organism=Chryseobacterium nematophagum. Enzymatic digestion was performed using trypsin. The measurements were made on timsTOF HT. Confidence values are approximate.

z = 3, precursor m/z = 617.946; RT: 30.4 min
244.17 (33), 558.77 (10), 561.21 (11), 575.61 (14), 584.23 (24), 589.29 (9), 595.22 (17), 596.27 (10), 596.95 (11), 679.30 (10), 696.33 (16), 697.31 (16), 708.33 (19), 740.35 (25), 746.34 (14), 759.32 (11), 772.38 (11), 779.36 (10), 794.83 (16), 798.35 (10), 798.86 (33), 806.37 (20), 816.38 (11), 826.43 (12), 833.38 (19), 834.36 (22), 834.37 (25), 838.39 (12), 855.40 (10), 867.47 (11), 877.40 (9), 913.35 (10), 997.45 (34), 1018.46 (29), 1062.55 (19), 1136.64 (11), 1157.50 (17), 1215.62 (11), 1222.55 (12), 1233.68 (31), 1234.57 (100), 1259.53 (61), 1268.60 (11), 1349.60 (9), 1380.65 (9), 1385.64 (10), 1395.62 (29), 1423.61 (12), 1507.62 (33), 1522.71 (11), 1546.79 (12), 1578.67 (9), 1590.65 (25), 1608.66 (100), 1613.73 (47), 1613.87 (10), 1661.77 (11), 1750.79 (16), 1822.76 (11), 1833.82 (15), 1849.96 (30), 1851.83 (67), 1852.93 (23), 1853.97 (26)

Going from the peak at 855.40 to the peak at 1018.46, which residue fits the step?
The gap comes to 163.06. The residue that fits is tyrosine (Y), residue mass 163.06.

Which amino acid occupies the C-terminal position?
It is lysine (K).

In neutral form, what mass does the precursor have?
The calculation (m/z − 1.00728) × 3 returns 1850.816 Da.

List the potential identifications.
THSEEIHYFDYADPK 0.99

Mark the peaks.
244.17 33 y2
558.77 10 unknown
561.21 11 unknown
575.61 14 unknown
584.23 24 b5
589.29 9 unknown
595.22 17 unknown
596.27 10 unknown
596.95 11 unknown
679.30 10 b6-H2O
696.33 16 unknown
697.31 16 b6
708.33 19 y6
740.35 25 unknown
746.34 14 unknown
759.32 11 unknown
772.38 11 unknown
779.36 10 unknown
794.83 16 unknown
798.35 10 y13-H2O^2
798.86 33 y13-NH3^2
806.37 20 unknown
816.38 11 b7-H2O
826.43 12 unknown
833.38 19 unknown
834.36 22 unknown
834.37 25 b7
838.39 12 unknown
855.40 10 y7
867.47 11 unknown
877.40 9 unknown
913.35 10 unknown
997.45 34 b8
1018.46 29 y8
1062.55 19 unknown
1136.64 11 unknown
1157.50 17 unknown
1215.62 11 unknown
1222.55 12 unknown
1233.68 31 unknown
1234.57 100 unknown
1259.53 61 b10
1268.60 11 y10
1349.60 9 unknown
1380.65 9 unknown
1385.64 10 unknown
1395.62 29 unknown
1423.61 12 unknown
1507.62 33 unknown
1522.71 11 unknown
1546.79 12 unknown
1578.67 9 unknown
1590.65 25 b13-H2O
1608.66 100 b13
1613.73 47 y13
1613.87 10 unknown
1661.77 11 unknown
1750.79 16 y14
1822.76 11 unknown
1833.82 15 unknown
1849.96 30 unknown
1851.83 67 precursor
1852.93 23 unknown
1853.97 26 unknown